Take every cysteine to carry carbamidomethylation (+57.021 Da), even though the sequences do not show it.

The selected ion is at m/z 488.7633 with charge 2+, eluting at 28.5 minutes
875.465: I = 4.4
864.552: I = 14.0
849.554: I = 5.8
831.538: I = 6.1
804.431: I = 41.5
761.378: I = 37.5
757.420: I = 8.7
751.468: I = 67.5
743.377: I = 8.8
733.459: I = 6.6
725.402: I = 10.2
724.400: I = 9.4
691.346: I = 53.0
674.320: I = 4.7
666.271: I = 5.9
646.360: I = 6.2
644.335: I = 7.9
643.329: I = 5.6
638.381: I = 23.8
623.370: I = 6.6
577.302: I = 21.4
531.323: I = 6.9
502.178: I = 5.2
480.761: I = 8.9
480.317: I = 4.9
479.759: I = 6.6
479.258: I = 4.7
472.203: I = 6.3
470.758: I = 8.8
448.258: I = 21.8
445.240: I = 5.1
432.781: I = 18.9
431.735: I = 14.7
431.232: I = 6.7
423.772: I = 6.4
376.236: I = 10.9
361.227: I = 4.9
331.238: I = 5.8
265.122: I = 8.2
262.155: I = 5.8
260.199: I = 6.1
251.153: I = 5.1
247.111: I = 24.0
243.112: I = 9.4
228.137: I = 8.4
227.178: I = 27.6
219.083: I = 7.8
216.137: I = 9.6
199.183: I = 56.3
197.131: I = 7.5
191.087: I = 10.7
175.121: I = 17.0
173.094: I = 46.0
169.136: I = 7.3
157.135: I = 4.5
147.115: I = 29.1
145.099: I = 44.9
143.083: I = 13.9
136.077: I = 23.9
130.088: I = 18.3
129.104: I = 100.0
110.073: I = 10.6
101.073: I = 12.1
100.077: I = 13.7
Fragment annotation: y1 175.121; y2 262.155; y3 361.227; y4 448.258; y5 577.302; y6 691.346; y7 804.431; y8 875.465; b2 173.094; y4-NH3 431.232; y6-NH3 674.320; a2 145.099; p-H2O++ 479.759
Top candidate: TALNESVSR
Chance of being right: 0.99
Mods: none; Matched intensity: 27%; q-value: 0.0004; Source protein: histidine kinase (RAK27_04045, A0AAW9JN28); Location: 314-322; Residues whose order the peaks leave open: none

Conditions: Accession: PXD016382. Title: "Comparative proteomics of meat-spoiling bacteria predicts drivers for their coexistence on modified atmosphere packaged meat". The proteins underwent trypsin digestion. Fragmentation was carried out by HCD, with Q Exactive HF-X as the instrument.